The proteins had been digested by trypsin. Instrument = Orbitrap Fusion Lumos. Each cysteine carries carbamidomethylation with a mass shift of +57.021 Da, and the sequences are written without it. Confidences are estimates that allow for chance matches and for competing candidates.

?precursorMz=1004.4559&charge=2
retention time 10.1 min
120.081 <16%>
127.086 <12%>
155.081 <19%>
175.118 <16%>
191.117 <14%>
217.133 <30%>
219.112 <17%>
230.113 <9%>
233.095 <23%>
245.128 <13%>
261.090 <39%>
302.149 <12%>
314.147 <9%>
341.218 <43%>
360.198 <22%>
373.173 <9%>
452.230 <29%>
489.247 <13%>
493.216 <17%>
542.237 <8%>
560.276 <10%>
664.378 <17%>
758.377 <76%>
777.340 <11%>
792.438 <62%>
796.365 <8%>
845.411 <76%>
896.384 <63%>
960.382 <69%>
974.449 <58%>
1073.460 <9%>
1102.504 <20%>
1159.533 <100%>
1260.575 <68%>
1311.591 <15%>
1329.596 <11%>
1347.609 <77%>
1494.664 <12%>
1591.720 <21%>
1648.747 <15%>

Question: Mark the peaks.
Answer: 175.12 (y1 +R); 360.20 (y3 +NA); 489.25 (y4 +E); 560.28 (y5 +A); 758.38 (y7 +PT); 845.41 (y8 +S); 974.45 (y9 +E); 1102.50 (y10 +Q); 1159.53 (y11 +G); 1260.58 (y12 +T); 1494.66 (y14 +FS); 1591.72 (y15 +P); 796.37 (y15²⁺); 261.09 (b2 +ME); 1329.60 (b13-H2O); 233.10 (a2); 127.09 (int. GP-CO); 155.08 (int. GP); 217.13 (int. PF-CO); 245.13 (int. PF); 302.15 (int. GPF); 120.08 (imm F)

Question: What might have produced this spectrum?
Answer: MEVGPFSTGQESPTAENAR, 99%

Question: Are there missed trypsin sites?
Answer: It has none.

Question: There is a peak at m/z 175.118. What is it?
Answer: m/z 175.118, ion y1, the last residue (R), charge 1+.